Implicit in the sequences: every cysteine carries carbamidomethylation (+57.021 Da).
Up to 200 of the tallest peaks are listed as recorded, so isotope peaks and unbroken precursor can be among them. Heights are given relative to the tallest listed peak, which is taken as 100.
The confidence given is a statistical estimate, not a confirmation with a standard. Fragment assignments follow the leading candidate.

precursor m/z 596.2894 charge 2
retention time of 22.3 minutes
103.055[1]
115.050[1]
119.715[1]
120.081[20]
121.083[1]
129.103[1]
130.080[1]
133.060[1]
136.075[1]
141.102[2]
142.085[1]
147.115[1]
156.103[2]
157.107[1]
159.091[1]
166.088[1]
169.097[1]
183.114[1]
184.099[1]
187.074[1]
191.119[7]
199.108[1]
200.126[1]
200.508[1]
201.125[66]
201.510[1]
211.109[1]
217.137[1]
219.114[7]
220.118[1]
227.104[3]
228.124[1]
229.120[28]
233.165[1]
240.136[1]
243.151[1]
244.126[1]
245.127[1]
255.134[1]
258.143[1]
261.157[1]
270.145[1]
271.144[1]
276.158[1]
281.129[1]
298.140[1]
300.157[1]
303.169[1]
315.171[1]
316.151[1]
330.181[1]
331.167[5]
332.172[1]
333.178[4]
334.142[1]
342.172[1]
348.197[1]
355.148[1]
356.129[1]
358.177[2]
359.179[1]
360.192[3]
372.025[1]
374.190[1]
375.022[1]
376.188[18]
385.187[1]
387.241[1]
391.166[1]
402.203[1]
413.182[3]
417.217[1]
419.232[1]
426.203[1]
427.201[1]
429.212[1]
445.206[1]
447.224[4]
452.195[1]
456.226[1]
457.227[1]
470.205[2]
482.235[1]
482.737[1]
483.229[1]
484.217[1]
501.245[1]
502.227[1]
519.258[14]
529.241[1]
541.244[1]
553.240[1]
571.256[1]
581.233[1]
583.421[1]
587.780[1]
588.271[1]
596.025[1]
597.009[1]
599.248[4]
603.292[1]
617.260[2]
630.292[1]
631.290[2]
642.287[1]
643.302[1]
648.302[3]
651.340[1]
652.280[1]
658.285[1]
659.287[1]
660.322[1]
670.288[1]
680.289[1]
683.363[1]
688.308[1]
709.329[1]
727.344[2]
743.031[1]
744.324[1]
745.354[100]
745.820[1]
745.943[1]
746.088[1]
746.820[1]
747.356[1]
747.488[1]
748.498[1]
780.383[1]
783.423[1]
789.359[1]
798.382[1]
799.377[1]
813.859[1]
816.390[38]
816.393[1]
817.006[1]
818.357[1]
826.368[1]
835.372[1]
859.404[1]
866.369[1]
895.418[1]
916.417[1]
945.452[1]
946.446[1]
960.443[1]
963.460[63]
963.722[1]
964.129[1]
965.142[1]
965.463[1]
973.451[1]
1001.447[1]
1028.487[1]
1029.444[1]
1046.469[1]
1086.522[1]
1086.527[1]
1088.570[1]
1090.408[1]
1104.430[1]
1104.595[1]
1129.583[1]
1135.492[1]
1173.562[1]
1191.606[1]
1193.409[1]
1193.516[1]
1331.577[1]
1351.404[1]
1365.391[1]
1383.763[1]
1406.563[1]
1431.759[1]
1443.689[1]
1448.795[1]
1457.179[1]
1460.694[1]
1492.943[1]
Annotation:
- y1 +K, 147.115
- y2 +E, 276.158
- y3 +G, 333.178
- y4 +W, 519.258
- y5 +E, 648.302
- y6 +P, 745.354
- y7 +A, 816.390
- y8 +F, 963.460
- y8++, 482.235
- b2 +DI, 229.120
- b3 +F, 376.188
- b4 +A, 447.224
- b7 +PEW, 859.404
- b8 +G, 916.417
- y1-H2O, 129.103
- y2-H2O, 258.143
- y3-H2O, 315.171
- y3-NH3, 316.151
- y4-H2O, 501.245
- y4-NH3, 502.227
- y5-H2O, 630.292
- y6-H2O, 727.344
- y7-H2O, 798.382
- y8-H2O, 945.452
- b2-H2O, 211.109
- b3-H2O, 358.177
- b4-H2O, 429.212
- a2, 201.125
- a3, 348.197
- a4, 419.232
- precursor-NH3++, 587.780
- int(AP-CO), 141.102
- int(AP), 169.097
- int(FA-CO), 191.119
- int(PE-CO), 199.108
- int(FA), 219.114
- int(PE), 227.104
- int(APE), 298.140
- int(PEW), 413.182
- int(FAPE), 445.206
- int(PEWG), 470.205
- int(APEW), 484.217
- int(PEWGE), 599.248
- imm F, 120.081
- imm W, 159.091
- imm F 13C, 121.083
- int(FA) 13C, 220.118
- b3-H2O 13C, 359.179
- y8++ 13C, 482.737
Proposed peptides: {"DIFAPEWGEK": "99%"}
Modifications: none
Formula: C56H78N12O17
Theoretical neutral mass: 1190.5608 Da
Matched intensity: 88%
Bond coverage: 8 of 9
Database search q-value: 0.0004
Neutral mass: 1190.564 Da
Order not shown by the fragments: D1-I2

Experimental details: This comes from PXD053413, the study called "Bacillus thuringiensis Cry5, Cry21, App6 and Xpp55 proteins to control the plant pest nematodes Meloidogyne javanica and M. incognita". The origin of the sample is Bacillus thuringiensis. Proteins were proteolysed with trypsin. Instrument of acquisition: TripleTOF 6600.